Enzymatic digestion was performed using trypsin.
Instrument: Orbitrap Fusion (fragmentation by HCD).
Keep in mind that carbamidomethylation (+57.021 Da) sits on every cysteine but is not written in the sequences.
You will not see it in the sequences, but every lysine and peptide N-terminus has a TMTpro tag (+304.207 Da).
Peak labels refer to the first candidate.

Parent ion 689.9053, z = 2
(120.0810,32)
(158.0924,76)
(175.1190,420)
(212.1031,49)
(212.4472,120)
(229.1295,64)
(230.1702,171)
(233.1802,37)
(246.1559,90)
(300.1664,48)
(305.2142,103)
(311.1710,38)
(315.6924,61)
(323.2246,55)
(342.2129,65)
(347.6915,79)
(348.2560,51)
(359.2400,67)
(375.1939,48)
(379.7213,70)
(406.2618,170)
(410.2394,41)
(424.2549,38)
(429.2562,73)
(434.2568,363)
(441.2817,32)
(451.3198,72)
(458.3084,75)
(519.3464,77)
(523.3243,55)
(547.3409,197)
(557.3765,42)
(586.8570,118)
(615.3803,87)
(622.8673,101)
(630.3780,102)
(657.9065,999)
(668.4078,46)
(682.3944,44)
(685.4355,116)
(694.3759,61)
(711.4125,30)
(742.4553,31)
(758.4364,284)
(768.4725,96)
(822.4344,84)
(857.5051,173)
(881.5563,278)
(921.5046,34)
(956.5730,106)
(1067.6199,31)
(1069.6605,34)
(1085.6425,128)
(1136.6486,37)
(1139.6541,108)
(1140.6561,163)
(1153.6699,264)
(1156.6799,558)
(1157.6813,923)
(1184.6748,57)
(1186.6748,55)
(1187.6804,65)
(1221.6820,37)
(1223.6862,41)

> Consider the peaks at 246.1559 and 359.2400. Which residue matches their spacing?
The difference is 113.0841, which corresponds to leucine or isoleucine (L/I), residue mass 113.0841.

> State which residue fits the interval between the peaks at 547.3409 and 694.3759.
The gap equals 147.0350 and corresponds to methionine (M) with oxidation, which has a residue mass of 147.0354.

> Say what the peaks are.
  175.1190 y(1) +R
  246.1559 y(2) +A
  359.2400 y(3) +L
  458.3084 y(4) +V
  557.3765 y(5) +V
  685.4355 y(6) +Q
  434.2568 b(1) +E
  547.3409 b(2) +L
  694.3759 b(3) +M[+15.9949]
  822.4344 b(4) +Q
  921.5046 b(5) +V
  158.0924 y(1)-NH3
  229.1295 y(2)-NH3
  342.2129 y(3)-NH3
  441.2817 y(4)-NH3
  668.4078 y(6)-NH3
  768.4725 y(7)-CH4SO
  881.5563 y(8)-CH4SO
  630.3780 b(3)-CH4SO
  758.4364 b(4)-CH4SO
  857.5051 b(5)-CH4SO
  956.5730 b(6)-CH4SO
  1069.6605 b(7)-CH4SO
  1186.6748 b(8)-H2O
  406.2618 a(1)
  519.3464 a(2)
  657.9065 p-CH4SO++
  305.2142 whole tag
  1187.6804 b(8)-H2O M+1

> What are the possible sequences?
ELM[+15.9949]QVVLAR
Reliability: 99%

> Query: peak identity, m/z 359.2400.
At m/z 359.2400 the ion is y(3), which denotes the last 3 residues (LAR), charge 1+.

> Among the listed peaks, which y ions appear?
y1, y2, y3, y4, y5 and y6.

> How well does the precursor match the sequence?
Error in ppm: -1.0 (calculated m/z 689.9060).

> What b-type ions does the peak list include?
b1, b2, b3, b4 and b5.